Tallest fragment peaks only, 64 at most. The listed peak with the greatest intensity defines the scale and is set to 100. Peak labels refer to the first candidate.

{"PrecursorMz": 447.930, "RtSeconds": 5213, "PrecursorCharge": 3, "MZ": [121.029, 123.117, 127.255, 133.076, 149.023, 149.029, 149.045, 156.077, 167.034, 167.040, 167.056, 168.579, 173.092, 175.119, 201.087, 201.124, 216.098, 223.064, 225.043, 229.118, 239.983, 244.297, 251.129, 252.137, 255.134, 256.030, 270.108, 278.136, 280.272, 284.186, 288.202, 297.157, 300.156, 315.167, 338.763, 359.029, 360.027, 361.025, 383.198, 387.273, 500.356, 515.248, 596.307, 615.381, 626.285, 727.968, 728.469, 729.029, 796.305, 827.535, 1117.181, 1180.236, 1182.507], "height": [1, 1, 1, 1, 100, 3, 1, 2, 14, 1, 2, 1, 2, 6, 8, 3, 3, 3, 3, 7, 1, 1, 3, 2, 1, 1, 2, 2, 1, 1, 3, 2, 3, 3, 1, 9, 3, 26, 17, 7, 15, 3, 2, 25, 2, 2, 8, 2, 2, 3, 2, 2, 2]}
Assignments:
m/z 175.119: y1
m/z 288.202: y2
m/z 387.273: y3
m/z 500.356: y4
m/z 615.381: y5
m/z 728.469: y6
m/z 827.535: y7
m/z 201.087: b2
m/z 300.156: b3
m/z 515.248: b5
m/z 596.307: b6-H2O
m/z 173.092: a2
m/z 297.157: int VSQ-H2O
m/z 315.167: int VSQ
Proposed peptides:
#1 AEVSQVLDLVIR 0.99
Mods: none
Elemental formula: C59H104N16O19
Calculated monoisotopic mass: 1340.7664 Da
Share of listed intensity explained: 28%
Bonds covered: 9 of 11
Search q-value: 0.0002
Source protein: Chaperone protein HtpG (htpG, A0A2K8U5H4)

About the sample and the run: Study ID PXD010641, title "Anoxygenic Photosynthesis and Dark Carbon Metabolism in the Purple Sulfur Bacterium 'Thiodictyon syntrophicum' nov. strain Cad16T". Taxon: Candidatus Thiodictyon syntrophicum str. Cad16. Sample details: strain: Cad16T; genome: GCA_002813775.1; material: cells from in situ dialysis bag culture; medium: autotrophic Pfennig's medium II; setting: Lake Cadagno chemocline, in situ. Enzyme: trypsin. Note that the data were acquired on Q Exactive with HCD fragmentation.